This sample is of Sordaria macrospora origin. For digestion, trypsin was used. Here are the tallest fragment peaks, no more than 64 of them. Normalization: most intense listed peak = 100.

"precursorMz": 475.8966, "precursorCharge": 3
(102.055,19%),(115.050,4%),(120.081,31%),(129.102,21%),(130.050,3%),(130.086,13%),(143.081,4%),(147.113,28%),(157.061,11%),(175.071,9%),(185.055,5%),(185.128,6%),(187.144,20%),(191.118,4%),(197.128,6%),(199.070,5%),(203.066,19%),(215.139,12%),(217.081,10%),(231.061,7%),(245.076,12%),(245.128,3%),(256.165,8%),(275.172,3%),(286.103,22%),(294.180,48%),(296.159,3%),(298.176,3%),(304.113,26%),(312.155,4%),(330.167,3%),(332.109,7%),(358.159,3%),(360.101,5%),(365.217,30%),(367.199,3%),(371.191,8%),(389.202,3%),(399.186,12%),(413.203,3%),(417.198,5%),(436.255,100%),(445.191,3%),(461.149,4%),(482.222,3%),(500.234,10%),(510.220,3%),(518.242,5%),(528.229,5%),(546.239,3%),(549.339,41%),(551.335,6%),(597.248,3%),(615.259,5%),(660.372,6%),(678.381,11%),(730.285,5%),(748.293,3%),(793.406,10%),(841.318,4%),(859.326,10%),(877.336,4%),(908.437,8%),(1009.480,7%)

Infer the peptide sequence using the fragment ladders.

The neutral mass is 1424.668 Da for the 3+ precursor at m/z 475.8966.

y ladder, starting at 19.018 for water plus a proton, read from the C-terminus:
y1 147.113: +128.095 = K
y2 294.180: +147.067 = F
y3 365.217: +71.037 = A
y4 436.255: +71.038 = A
y5 549.339: +113.084 = L/I
y6 678.381: +129.042 = E
y7 793.406: +115.025 = D
y8 908.437: +115.031 = D
y9 1009.480: +101.043 = T
Subtract the last y ion from the whole peptide (MH+): 416.20 = residues left unassigned

b series, read from the N-terminus, beginning at a proton (1.007):
b2 203.066: +202.059 = a gap consistent with A + M, or D + S
b3 304.113: +101.047 = T
b4 417.198: +113.085 = L/I
b5 518.242: +101.044 = T
b7 748.293: +230.051 = possibly D + D
b8 877.336: +129.043 = E

From these steps alone: {202.059}TLTDDELAAFK. Leu and Ile weigh the same, so both are written L.

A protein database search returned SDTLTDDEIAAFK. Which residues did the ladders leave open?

202.059 Da is SD, whose residues add up to 202.059.
The peptide's calculated mass is 1424.667 Da.

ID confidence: firm, 99%
Fragment ions:
y1: 147.11
y2: 294.18
y3: 365.22
y4: 436.26
y5: 549.34
y5(2+): 275.17
y6: 678.38
y7: 793.41
y8: 908.44
y9: 1009.48
b2: 203.07
b3: 304.11
b4: 417.20
b5: 518.24
b7: 748.29
b8: 877.34
y1-18: 129.10
y1-17: 130.09
y6-18: 660.37
b2-18: 185.06
b3-18: 286.10
b4-18: 399.19
b5-18: 500.23
b6-18: 615.26
b7-18: 730.29
b8-18: 859.33
a2: 175.07
a4: 389.20
internal AA: 143.08
internal IA: 185.13
internal TL-28: 187.14
internal TL-18: 197.13
internal DT-18: 199.07
internal TL: 215.14
internal DT: 217.08
internal DD: 231.06
internal DE: 245.08
internal IAA: 256.17
internal DTL-18: 312.16
internal DTL: 330.17
internal TDD: 332.11
internal DEI: 358.16
internal DDE: 360.10
internal LTDD: 445.19
internal TDDE: 461.15
Imm-E: 102.06
Imm-F: 120.08